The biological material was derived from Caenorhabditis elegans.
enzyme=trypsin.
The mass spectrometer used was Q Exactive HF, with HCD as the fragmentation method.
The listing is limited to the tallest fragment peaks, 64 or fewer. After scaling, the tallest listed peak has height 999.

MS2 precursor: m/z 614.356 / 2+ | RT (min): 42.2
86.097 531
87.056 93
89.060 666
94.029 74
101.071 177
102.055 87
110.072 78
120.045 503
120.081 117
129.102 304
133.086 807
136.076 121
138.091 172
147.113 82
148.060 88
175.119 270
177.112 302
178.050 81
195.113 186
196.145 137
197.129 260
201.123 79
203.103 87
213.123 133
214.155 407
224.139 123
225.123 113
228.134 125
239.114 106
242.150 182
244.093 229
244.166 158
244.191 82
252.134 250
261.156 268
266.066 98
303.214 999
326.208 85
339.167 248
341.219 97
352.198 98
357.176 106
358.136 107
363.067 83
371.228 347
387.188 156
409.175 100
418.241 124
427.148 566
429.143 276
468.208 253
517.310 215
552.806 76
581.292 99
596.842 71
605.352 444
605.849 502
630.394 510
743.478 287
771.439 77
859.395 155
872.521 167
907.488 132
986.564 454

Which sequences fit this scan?
QLNEIIVDKR
Assignment confidence: very strong, 99%

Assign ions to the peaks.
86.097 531 imm(L/I)
87.056 93 imm(N)
89.060 666 ?
94.029 74 ?
101.071 177 a1
102.055 87 imm(E)
110.072 78 ?
120.045 503 ?
120.081 117 ?
129.102 304 ?
133.086 807 ?
136.076 121 ?
138.091 172 ?
147.113 82 ?
148.060 88 ?
175.119 270 y1
177.112 302 ?
178.050 81 ?
195.113 186 ?
196.145 137 ?
197.129 260 ?
201.123 79 ?
203.103 87 ?
213.123 133 ?
214.155 407 a2
224.139 123 b2-H2O
225.123 113 b2-NH3
228.134 125 LN internal
239.114 106 ?
242.150 182 b2
244.093 229 NE internal
244.166 158 ?
244.191 82 ?
252.134 250 ?
261.156 268 ?
266.066 98 ?
303.214 999 y2
326.208 85 ?
339.167 248 b3-NH3
341.219 97 ?
352.198 98 ?
357.176 106 LNE internal
358.136 107 ?
363.067 83 ?
371.228 347 ?
387.188 156 ?
409.175 100 ?
418.241 124 y3
427.148 566 ?
429.143 276 ?
468.208 253 b4-NH3
517.310 215 y4
552.806 76 ?
581.292 99 b5-NH3
596.842 71 ?
605.352 444 p-H2O 2+
605.849 502 p-NH3 2+
630.394 510 y5
743.478 287 y6
771.439 77 ?
859.395 155 ?
872.521 167 y7
907.488 132 b8-H2O
986.564 454 y8